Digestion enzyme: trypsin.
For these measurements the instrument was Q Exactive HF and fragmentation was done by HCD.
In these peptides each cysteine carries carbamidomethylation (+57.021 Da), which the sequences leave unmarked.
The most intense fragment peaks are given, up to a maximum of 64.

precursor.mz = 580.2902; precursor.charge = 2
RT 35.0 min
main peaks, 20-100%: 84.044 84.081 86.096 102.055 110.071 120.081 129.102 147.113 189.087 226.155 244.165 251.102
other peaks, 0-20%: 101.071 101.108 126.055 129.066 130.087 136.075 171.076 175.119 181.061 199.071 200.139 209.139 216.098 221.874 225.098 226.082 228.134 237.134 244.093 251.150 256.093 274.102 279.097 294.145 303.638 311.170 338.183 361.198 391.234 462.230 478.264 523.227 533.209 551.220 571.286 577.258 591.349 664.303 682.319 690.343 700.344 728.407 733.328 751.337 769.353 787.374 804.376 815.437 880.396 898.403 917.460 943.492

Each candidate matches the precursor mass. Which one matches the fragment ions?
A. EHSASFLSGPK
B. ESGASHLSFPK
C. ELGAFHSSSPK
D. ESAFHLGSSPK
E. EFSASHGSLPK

Chosen: B (ESGASHLSFPK). Matching the b and y ions to the spectrum gives 3 for A, 11 for B, 3 for C, 3 for D and 3 for E.

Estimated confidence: secure, 99%
Matched peaks:
147.113 → y1
244.165 → y2
391.234 → y3
478.264 → y4
591.349 → y5
728.407 → y6
815.437 → y7
943.492 → y9
274.102 → b3
682.319 → b7
769.353 → b8
129.102 → y1-H2O
130.087 → y1-NH3
226.155 → y2-H2O
199.071 → b2-H2O
256.093 → b3-H2O
551.220 → b6-H2O
664.303 → b7-H2O
751.337 → b8-H2O
898.403 → b9-H2O
102.055 → a1
189.087 → a2
571.286 → prec-H2O^2+
101.071 → internal GA-CO
129.066 → internal GA
216.098 → internal SGA
225.098 → internal SH
251.150 → internal HL
338.183 → internal SHL
84.044 → imm. E-H2O
84.081 → imm. K-NH3
86.096 → imm. L/I
101.108 → imm. K
110.071 → imm. H
120.081 → imm. F